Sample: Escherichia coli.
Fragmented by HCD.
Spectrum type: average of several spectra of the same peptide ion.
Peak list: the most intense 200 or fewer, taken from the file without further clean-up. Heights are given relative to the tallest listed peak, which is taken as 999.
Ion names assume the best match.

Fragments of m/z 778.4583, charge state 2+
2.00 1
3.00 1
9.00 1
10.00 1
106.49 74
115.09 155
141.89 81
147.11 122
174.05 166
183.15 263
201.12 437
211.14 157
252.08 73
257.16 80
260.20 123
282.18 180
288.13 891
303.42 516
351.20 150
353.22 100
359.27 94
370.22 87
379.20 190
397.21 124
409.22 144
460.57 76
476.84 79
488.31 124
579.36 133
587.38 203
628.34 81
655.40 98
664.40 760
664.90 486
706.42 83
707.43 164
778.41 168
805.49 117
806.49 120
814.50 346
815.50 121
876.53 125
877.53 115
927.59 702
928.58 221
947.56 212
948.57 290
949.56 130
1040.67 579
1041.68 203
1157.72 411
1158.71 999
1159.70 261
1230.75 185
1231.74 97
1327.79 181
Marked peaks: y(11) 2+ at 664.40 | y(8) at 927.59 | y(9) at 1040.67 | y(11) 2+ isotope at 664.90 | a(2) at 201.12 | y(7) at 814.50 | y(8) isotope at 928.58 | y(5) at 587.38 | y(9) isotope at 1041.68 | y(10) at 1230.75 | y(11) at 1327.79 | y(4) at 488.31 | y(2) at 260.20 | y(1) at 147.11 | y(7) isotope at 815.50 | y(11)-H2O 2+ at 655.40 | y(10) isotope at 1231.74 | y(3) at 359.27 | int PW[+3.9949]LLN at 628.34
Match: DIPW[+3.9949]LLNIVEVLK
Conf.: 99%
Monoisotopic mass: 1554.9021 Da | Bonds covered: 10 of 12 | Source protein: Formate dehydrogenase, nitrate-inducible, cytochrome b556(Fdn) subunit (fdnI, P0AEK7) | Position in protein: 85-97 | Species: Escherichia coli | Order taken from the database: D1-I2, N7-I8